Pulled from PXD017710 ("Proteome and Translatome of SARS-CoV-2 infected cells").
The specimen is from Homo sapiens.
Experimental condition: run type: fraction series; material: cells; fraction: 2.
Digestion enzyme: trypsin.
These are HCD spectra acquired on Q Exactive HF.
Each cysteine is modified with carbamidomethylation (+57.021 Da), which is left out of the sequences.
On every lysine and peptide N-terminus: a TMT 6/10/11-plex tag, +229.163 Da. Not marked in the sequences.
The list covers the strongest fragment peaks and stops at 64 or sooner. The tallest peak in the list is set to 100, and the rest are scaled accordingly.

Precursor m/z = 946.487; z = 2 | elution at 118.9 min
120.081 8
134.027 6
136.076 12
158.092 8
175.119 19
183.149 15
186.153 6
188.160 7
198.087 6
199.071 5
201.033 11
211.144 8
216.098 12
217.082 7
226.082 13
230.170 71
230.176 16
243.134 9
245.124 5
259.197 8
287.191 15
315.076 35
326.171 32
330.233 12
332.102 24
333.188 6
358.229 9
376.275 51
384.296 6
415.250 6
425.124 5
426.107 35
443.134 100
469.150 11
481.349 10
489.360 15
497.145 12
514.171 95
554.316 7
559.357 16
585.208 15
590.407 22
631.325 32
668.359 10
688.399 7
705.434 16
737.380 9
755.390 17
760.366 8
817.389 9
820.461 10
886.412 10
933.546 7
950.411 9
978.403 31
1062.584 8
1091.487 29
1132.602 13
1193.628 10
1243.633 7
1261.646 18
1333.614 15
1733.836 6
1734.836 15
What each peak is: none made
First choice: no confident match